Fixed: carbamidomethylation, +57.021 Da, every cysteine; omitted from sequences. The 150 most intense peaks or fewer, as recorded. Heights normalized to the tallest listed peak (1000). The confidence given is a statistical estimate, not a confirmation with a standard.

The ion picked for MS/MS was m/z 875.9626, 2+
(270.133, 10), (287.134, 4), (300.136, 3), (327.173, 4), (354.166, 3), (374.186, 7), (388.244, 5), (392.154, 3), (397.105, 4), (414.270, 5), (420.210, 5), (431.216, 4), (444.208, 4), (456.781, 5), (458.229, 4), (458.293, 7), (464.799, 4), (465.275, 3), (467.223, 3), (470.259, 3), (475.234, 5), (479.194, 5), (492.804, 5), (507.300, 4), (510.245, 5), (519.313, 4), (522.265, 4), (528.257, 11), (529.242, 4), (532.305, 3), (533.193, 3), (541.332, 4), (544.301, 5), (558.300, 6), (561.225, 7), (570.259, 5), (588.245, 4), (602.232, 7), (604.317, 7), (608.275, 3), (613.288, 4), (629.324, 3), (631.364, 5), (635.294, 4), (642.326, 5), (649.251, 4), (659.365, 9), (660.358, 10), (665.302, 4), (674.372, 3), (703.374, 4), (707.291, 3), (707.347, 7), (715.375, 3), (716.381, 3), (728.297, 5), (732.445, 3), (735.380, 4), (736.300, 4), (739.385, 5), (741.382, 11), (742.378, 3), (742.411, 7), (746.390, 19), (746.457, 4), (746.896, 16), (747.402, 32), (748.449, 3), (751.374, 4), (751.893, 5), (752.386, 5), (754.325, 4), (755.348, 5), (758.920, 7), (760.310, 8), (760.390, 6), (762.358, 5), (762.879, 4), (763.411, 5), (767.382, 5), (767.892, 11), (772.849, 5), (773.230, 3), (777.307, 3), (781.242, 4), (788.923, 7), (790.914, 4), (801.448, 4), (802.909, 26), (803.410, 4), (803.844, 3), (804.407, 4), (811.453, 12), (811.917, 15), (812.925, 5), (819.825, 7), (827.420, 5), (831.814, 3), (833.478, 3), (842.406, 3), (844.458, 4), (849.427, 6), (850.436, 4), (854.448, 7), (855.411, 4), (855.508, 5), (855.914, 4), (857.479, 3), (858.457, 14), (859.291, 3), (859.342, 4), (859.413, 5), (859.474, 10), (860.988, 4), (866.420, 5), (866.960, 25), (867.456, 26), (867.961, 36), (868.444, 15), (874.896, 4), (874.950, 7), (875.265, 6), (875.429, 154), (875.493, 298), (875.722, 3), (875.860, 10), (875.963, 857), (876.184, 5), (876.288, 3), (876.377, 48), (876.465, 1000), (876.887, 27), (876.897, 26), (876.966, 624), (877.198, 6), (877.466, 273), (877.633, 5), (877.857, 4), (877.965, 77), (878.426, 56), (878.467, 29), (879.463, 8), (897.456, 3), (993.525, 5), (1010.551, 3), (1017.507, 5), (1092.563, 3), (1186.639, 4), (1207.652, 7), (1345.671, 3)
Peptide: MKNTALTHIHESLGAK
Reliability: 98%
Mods: none
Formula: C75H127N23O23S
Calculated monoisotopic mass: 1749.9196 Da
Mass error: -5.1 ppm
Matched intensity: 25%
Bonds covered: 10 of 15
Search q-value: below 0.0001
Neutral mass: 1749.911 Da
Order not fixed by the main ion series: M1-K2, A5-L6, E11-G14
What each peak is:
374.19  b(3)
475.23  b(4)
528.26  b(5)-H2O
529.24  b(5)-NH3
604.32  y(6)
642.33  b(6)-NH3
659.37  b(6)
741.38  y(7)
746.39  y(14) 2+
746.90  y(14) 2+ 13C
760.39  b(7)
767.38  b(14) 2+
801.45  y(15)-H2O 2+
802.91  b(15) 2+
803.41  b(15) 2+ 13C
866.96  prec-H2O 2+
867.46  prec-H2O 2+ 13C
867.96  prec-H2O 2+ 13C2
875.96  prec 2+
897.46  b(8)
993.53  b(9)-NH3
1010.55  b(9)
1092.56  y(10)
1345.67  b(12)-H2O

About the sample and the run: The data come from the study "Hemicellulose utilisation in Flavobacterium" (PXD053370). The specimen is from Flavobacterium sp. F52. The peptides come from proteins digested with trypsin. The measurements were made on Orbitrap Fusion.